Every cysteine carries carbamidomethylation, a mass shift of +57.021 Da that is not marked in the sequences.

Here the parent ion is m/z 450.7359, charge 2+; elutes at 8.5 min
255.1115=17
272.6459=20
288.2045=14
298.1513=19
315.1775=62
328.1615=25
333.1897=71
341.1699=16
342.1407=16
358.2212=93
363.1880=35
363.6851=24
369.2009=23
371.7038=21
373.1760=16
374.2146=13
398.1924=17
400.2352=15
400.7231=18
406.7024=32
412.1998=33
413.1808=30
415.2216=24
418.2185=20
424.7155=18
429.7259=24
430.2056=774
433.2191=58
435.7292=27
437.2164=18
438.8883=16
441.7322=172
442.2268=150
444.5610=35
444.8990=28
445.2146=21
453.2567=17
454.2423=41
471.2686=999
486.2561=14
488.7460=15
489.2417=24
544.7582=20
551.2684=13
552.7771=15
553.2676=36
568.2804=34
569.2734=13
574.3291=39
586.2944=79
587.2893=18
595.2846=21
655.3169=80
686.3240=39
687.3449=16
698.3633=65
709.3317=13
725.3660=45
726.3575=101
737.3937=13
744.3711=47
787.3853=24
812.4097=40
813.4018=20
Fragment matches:
* 374.2146 = y3+
* 471.2686 = y4+
* 586.2944 = y5+
* 371.7038 = y6++
* 415.2216 = y7++
* 315.1775 = b3+
* 430.2056 = b4+
* 655.3169 = b6+
* 328.1615 = b6++
* 726.3575 = b7+
* 363.6851 = b7++
* 453.2567 = y4-H2O+
* 454.2423 = y4-NH3+
* 568.2804 = y5-H2O+
* 569.2734 = y5-NH3+
* 725.3660 = y6-NH3+
* 363.1880 = y6-NH3++
* 812.4097 = y7-NH3+
* 406.7024 = y7-NH3++
* 298.1513 = b3-NH3+
* 412.1998 = b4-H2O+
* 413.1808 = b4-NH3+
* 709.3317 = b7-NH3+
* 698.3633 = a7+
* 441.7322 = precursor-H2O++
* 442.2268 = precursor-NH3++
Candidate peptides:
  ASRDPQAR - 99%
Modified residues: none
Chemical formula: C35H61N15O13
Bonds covered: 7 of 7
Protein match: Sigma 54 modulation protein (MXAN_0457, Q1DF46)
Location: 71-78
Species: Myxococcus xanthus
Precursor neutral mass: 899.457 Da
Peptide ends: one end was not made by the enzyme
Stretches of unproven order: none

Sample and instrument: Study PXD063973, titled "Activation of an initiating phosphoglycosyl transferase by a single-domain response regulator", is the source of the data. Sample source (organism): Myxococcus xanthus DK 1622. The sample: strain: DK1622 background; material: cells. The peptides come from proteins digested with trypsin. Precursors were fragmented using HCD; instrument: Orbitrap Exploris 480.